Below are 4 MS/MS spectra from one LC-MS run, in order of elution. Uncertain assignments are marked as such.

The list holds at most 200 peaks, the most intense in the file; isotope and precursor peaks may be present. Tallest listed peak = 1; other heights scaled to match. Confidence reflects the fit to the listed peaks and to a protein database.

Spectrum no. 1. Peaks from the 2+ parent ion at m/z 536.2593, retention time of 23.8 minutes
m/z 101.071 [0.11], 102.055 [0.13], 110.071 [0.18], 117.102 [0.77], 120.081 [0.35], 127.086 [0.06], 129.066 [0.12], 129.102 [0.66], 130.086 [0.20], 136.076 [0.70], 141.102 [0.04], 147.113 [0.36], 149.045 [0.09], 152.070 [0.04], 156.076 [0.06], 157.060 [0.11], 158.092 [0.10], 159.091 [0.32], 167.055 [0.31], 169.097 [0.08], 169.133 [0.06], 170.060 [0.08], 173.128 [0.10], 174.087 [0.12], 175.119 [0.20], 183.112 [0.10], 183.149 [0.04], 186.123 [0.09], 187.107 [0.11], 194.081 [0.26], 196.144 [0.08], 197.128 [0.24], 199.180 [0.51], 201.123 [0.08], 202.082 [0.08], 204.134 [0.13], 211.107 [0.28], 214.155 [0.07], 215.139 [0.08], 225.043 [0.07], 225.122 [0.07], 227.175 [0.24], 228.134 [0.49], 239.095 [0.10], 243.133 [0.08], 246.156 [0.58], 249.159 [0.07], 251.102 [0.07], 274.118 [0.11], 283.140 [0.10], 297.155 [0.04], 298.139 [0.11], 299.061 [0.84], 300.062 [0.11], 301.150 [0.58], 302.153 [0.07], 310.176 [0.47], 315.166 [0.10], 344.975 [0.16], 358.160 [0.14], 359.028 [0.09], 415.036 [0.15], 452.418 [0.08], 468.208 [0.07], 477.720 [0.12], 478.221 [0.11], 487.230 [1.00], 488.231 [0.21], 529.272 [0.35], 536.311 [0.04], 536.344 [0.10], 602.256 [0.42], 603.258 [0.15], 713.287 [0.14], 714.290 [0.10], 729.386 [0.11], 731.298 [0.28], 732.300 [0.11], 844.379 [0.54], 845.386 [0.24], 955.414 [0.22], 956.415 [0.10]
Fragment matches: 147.113 [y1+]; 204.134 [y2+]; 301.150 [y3+]; 487.230 [y4+]; 602.256 [y5+]; 731.298 [y6+]; 844.379 [y7+]; 228.134 [b2+]; 129.102 [y1-H2O+]; 130.086 [y1-NH3+]; 186.123 [y2-H2O+]; 187.107 [y2-NH3+]; 283.140 [y3-H2O+]; 713.287 [y6-H2O+]; 955.414 [y8-NH3+]; 477.720 [y8-H2O++]; 211.107 [b2-NH3+]; 358.160 [internal LED]; 101.071 [imm(Q)]; 102.055 [imm(E)]; 159.091 [imm(W)]; 302.153 [y3+ isotope]; 478.221 [y8-H2O++ isotope]; 488.231 [y4+ isotope]; 603.258 [y5+ isotope]; 714.290 [y6-H2O+ isotope]; 732.300 [y6+ isotope]; 845.386 [y7+ isotope]; 956.415 [y8-NH3+ isotope]
Rank 1: VQLEDWN[-17.0265]GK, likely

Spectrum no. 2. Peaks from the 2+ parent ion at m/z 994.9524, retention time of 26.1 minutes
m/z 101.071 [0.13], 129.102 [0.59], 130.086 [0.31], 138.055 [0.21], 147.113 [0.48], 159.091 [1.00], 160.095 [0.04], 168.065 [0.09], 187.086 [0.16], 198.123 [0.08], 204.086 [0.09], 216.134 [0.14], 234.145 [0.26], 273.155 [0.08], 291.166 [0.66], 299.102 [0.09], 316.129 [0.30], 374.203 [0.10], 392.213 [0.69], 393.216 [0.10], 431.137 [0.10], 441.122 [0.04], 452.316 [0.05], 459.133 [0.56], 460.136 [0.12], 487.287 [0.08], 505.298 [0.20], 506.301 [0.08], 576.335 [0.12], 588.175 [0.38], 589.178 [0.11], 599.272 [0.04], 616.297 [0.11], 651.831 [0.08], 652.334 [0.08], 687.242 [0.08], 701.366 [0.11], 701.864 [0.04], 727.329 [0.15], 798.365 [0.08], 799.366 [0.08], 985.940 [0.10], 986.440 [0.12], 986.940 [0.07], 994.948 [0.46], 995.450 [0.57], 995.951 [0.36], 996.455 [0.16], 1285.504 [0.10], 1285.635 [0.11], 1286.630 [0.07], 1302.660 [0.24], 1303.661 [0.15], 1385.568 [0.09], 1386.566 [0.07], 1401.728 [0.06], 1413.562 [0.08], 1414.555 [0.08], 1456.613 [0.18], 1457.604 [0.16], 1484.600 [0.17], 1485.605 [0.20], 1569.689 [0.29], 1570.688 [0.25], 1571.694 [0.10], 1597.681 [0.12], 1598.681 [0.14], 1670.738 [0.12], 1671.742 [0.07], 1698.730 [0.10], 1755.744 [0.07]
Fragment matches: 147.113 [y1+]; 234.145 [y2+]; 291.166 [y3+]; 392.213 [y4+]; 505.298 [y5+]; 576.335 [y6+]; 1302.660 [y12+]; 651.831 [y12++]; 1401.728 [y13+]; 701.366 [y13++]; 459.133 [b3+]; 588.175 [b4+]; 687.242 [b5+]; 1285.504 [b10+]; 1413.562 [b11+]; 1484.600 [b12+]; 1597.681 [b13+]; 1698.730 [b14+]; 1755.744 [b15+]; 129.102 [y1-H2O+]; 130.086 [y1-NH3+]; 216.134 [y2-H2O+]; 273.155 [y3-H2O+]; 374.203 [y4-H2O+]; 487.287 [y5-H2O+]; 1285.635 [y12-NH3+]; 441.122 [b3-H2O+]; 431.137 [a3+]; 1385.568 [a11+]; 1456.613 [a12+]; 1569.689 [a13+]; 1670.738 [a14+]; 985.940 [prec-H2O++]; 994.948 [prec++]; 316.129 [internal EW]; 599.272 [internal PRGC[+57.0215]Q]; 727.329 [internal PRGC[+57.0215]QQ]; 101.071 [imm(Q)]; 159.091 [imm(W)]; 160.095 [imm(W) isotope]; 393.216 [y4+ isotope]; 460.136 [b3+ isotope]; 506.301 [y5+ isotope]; 589.178 [b4+ isotope]; 652.334 [y12++ isotope]; 701.864 [y13++ isotope]; 986.440 [prec-H2O++ isotope]; 986.940 [prec-H2O++ 2nd isotope]; 995.450 [prec++ isotope]; 995.951 [prec++ 2nd isotope]; 996.455 [prec++ 3rd isotope]; 1286.630 [y12-NH3+ isotope]; 1303.661 [y12+ isotope]; 1386.566 [a11+ isotope]; 1414.555 [b11+ isotope]; 1457.604 [a12+ isotope]; 1485.605 [b12+ isotope]; 1570.688 [a13+ isotope]; 1571.694 [a13+ 2nd isotope]; 1598.681 [b13+ isotope]; 1671.742 [a14+ isotope]
Rank 1: C[+39.9949]EWEVPRGC[+57.0215]QQALTGSK, likely

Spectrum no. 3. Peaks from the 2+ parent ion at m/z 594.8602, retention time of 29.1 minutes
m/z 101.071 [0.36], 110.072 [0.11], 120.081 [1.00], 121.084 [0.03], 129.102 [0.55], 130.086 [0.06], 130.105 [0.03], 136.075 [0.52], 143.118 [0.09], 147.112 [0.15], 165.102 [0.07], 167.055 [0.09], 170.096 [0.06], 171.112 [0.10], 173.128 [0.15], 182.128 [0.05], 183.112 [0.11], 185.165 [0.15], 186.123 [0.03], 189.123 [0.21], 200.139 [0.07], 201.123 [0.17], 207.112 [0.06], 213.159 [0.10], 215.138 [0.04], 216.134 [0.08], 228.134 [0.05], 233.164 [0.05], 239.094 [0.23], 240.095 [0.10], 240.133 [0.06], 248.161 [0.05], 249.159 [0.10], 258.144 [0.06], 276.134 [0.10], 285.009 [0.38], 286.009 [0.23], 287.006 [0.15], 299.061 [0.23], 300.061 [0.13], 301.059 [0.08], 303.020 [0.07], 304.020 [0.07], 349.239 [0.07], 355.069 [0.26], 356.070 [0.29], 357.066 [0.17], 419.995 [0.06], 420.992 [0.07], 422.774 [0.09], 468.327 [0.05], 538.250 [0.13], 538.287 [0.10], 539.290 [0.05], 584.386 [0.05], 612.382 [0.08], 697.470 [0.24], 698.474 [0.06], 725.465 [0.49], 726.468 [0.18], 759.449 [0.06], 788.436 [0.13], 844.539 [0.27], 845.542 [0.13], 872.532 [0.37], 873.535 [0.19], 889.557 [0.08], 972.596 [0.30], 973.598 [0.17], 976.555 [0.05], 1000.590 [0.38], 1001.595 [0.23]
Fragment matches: 189.123 [y2+]; 976.555 [y9+]; 213.159 [b2+]; 468.327 [b4+]; 612.382 [b6+]; 725.465 [b7+]; 872.532 [b8+]; 1000.590 [b9+]; 171.112 [y2-H2O+]; 185.165 [a2+]; 584.386 [a6+]; 697.470 [a7+]; 844.539 [a8+]; 972.596 [a9+]; 240.133 [internal GSL-H2O]; 258.144 [internal GSL]; 101.071 [imm(Q)]; 120.081 [imm(F)]; 121.084 [imm(F) isotope]; 698.474 [a7+ isotope]; 726.468 [b7+ isotope]; 845.542 [a8+ isotope]; 873.535 [b8+ isotope]; 973.598 [a9+ isotope]; 1001.595 [b9+ isotope]
Rank 1: LVVRGSLFQVA, near certain
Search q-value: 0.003
Specificity: one end was not made by the enzyme
Residues whose order the peaks leave open: L1-V2, V3-R4, G5-S6, V10-A11

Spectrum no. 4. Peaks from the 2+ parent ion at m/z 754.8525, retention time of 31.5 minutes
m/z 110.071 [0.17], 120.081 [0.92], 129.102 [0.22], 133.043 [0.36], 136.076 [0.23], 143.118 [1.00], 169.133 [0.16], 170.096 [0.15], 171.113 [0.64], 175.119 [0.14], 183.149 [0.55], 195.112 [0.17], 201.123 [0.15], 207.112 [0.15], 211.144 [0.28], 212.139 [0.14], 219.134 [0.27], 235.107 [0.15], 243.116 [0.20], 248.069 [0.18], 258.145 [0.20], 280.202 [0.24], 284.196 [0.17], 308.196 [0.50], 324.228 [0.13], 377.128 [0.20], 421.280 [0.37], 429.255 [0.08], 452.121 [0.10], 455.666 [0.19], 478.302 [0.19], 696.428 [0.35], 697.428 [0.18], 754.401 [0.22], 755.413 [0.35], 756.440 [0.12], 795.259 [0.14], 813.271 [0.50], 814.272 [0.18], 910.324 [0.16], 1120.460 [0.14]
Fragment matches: 219.134 [y2+]; 696.428 [y7+]; 235.107 [b2+]; 813.271 [b7+]; 910.324 [b8+]; 1120.460 [b10+]; 201.123 [y2-H2O+]; 258.145 [y3-H2O+]; 377.128 [b3-H2O+]; 795.259 [b7-H2O+]; 207.112 [a2+]; 284.196 [internal ILG]; 308.196 [internal PPI]; 324.228 [internal PIL]; 421.280 [internal PPIL]; 478.302 [internal PPILG]; 120.081 [imm(F)]; 133.043 [imm(C(cam))]; 697.428 [y7+ isotope]; 814.272 [b7+ isotope]
Rank 1: FSC[+57.0215]SSDEPPILGLS, very likely
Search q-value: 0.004
Specificity: one end was not made by the enzyme
Residues whose order the peaks leave open: F1-S2, C3-E7, P9-I10, L11-G12, L13-S14

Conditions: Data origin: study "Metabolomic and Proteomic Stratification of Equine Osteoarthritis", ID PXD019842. Species: Equus caballus. The proteins had been digested by trypsin. Mass spectrometer: Q Exactive.